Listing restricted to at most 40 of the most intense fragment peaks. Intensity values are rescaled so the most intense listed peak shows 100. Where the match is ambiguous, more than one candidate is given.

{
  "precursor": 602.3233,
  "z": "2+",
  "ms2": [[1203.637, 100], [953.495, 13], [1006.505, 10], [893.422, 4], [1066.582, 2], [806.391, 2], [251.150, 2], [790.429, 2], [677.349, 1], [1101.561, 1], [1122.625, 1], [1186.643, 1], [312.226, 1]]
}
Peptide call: HIYIDK(lac)NTK (confidence 0.35)
Measured neutral mass: 1202.632 Da
What each peak is: 251.15 b2, 677.35 y5, 790.43 y6, 953.50 y7, 1066.58 y8, 1203.64 precursor

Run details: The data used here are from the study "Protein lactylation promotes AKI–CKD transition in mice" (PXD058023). The biological material was derived from Mus musculus. Conditions of this sample: material: kidney. enzyme=trypsin. The mass spectrometer used for acquisition was timsTOF Pro. The software merged each recognised isotope cluster into one peak at charge 1.